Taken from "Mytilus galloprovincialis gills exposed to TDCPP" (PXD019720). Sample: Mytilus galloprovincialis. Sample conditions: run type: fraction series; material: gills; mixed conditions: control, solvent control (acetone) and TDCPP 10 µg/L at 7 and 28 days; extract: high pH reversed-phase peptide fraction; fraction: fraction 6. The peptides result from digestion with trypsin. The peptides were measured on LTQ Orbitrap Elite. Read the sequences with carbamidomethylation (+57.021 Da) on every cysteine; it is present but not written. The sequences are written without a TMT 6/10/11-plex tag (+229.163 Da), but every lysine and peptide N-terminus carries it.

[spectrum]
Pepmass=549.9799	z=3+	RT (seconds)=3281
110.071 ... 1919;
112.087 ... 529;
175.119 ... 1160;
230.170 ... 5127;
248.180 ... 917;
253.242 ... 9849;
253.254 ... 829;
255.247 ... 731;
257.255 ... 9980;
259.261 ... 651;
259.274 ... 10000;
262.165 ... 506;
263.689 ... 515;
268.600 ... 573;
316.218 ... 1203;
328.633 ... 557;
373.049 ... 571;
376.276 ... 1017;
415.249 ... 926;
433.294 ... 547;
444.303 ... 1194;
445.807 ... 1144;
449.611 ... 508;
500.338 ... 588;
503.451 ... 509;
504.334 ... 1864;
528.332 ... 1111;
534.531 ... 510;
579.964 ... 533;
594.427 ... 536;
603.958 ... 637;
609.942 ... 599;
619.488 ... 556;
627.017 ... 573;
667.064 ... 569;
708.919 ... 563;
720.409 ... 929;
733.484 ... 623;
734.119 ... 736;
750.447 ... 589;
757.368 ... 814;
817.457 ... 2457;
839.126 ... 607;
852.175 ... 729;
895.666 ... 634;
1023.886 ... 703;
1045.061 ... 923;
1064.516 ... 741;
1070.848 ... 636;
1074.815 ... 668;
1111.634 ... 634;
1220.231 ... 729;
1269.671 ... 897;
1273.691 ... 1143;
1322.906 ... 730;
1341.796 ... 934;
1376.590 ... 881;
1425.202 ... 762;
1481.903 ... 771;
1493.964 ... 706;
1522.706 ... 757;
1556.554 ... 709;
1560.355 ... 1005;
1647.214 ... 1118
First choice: NALM(ox)RPTDAGK - probable
Modified residues: oxidation on M4 | Theoretical neutral mass: 1646.9180 Da | Matched intensity: 19% | Protein: Uncharacterized protein (MGAL_10B021404, A0A8B6H4Z9) | Location: 315-325 | Species: Mytilus galloprovincialis | Measured neutral mass: 1646.918 Da
Assignments: 230.170 cleaved tag; 817.457 y6; 504.334 y3; 316.218 a1; 528.332 b3; 376.276 y1; 720.409 y5; 415.249 b2; 500.338 a3; 433.294 y2; 112.087 imm R-NH3